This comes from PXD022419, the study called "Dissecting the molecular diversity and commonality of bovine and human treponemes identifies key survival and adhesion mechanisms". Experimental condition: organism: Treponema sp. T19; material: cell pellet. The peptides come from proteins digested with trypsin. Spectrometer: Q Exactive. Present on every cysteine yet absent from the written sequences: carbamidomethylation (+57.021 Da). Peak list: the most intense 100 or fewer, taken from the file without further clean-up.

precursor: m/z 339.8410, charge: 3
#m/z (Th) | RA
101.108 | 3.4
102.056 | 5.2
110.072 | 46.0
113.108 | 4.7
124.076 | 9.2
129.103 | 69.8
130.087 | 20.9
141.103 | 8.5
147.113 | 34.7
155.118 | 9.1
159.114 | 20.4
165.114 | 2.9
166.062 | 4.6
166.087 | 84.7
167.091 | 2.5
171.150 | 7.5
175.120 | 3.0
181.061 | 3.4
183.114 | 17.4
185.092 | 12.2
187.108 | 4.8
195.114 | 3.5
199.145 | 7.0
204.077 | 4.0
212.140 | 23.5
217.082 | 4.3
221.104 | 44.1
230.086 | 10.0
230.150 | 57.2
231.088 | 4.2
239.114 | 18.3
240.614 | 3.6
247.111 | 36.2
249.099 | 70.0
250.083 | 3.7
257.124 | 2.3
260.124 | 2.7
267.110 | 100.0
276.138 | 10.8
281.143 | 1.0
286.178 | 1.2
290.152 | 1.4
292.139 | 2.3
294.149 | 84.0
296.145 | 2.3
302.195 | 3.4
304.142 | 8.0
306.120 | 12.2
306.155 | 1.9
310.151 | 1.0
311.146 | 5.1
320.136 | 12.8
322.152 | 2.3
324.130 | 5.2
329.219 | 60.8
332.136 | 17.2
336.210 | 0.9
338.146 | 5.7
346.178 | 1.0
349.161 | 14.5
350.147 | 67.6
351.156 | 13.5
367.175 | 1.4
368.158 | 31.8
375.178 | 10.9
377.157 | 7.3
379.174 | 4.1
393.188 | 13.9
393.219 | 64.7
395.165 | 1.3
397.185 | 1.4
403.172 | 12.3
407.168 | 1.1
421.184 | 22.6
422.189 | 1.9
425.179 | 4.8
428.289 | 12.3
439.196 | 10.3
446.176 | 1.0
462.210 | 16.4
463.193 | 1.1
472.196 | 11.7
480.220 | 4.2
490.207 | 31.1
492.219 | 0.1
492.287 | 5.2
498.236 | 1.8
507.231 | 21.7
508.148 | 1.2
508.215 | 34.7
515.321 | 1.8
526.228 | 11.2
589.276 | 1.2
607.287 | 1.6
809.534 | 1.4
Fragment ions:
y1: 147.11
y2: 294.15
y3: 393.22
y4: 492.29
b2: 267.11
b3: 368.16
b4: 439.20
b5: 526.23
y1-H2O: 129.10
y1-NH3: 130.09
y2-CH4SO: 230.15
y2-H2O: 276.14
y3-CH4SO: 329.22
y4-CH4SO: 428.29
y5-CH4SO: 515.32
b2-H2O: 249.10
b3-H2O: 350.15
b4-H2O: 421.18
b5-H2O: 508.22
b6-H2O: 607.29
a1: 102.06
a2: 239.11
a5: 498.24
internal SV-CO: 159.11
internal VV-CO: 171.15
internal SV: 187.11
internal VV: 199.15
internal VM(+15.99): 247.11
internal TAS: 260.12
internal SVV: 286.18
internal HTA-H2O: 292.14
internal HTA: 310.15
internal HTAS: 397.19
imm(K): 101.11
imm(H): 110.07
b4-H2O isotope: 422.19
Putative peptide: EHTASVVM(+15.99)K - 99%
PTMs: oxidation on M8
Theoretical neutral mass: 1016.4961 Da
Error: +5.0 ppm
Backbone bonds with an ion: 7 of 8
Source protein: Small ribosomal subunit protein uS15 (rpsO, A0AA87NUW7)
Residues: 6-14
Order taken from the database: E1-H2